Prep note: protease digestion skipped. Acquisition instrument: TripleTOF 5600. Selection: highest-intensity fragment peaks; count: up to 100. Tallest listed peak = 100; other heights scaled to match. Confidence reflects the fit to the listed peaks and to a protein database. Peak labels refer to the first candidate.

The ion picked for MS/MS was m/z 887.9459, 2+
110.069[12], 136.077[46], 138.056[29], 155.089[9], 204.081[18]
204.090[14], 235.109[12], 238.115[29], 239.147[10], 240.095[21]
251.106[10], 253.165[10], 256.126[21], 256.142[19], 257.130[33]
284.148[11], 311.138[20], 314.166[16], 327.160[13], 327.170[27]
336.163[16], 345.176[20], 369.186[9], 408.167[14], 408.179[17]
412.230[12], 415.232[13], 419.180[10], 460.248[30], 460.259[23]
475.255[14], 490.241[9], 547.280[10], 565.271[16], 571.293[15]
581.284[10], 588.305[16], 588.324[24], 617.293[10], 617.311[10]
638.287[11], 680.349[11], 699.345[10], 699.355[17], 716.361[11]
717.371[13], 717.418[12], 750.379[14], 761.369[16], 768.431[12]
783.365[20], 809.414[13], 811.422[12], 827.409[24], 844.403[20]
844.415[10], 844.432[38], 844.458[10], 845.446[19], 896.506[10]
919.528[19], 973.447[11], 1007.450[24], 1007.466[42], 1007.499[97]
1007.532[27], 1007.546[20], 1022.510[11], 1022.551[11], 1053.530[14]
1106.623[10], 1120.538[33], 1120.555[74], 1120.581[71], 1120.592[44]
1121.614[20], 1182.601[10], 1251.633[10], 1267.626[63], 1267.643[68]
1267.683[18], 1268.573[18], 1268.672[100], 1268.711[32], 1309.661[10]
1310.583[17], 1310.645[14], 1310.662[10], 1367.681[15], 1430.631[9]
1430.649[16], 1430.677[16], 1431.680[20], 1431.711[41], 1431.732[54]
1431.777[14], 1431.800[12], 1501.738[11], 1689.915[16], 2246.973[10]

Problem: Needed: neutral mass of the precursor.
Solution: From (m/z − 1.00728) × 2 we get 1773.877 Da.

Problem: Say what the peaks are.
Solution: 460.248 (y4), 588.305 (y5 +Q), 716.361 (y6 +Q), 844.432 (y7 +Q), 1007.499 (y8 +Y), 1120.581 (y9 +L), 1267.643 (y10 +F), 1501.738 (y12 +AY), 345.176 (b4), 571.293 (y5-NH3), 699.345 (y6-NH3), 827.409 (y7-NH3), 256.126 (b3-H2O), 327.170 (b4-H2O), 750.379 (b7-H2O), 136.077 (immonium Y)

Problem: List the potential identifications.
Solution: ATTAYFLYQQQGRLD
Estimated probability: 0.99

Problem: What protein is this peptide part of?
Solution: HLA class II histocompatibility antigen gamma chain (CD74, P04233), residues 65 to 79.

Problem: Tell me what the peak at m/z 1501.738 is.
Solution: That peak, m/z 1501.738, is y12: the last 12 residues (AYFLYQQQGRLD), charge 1+.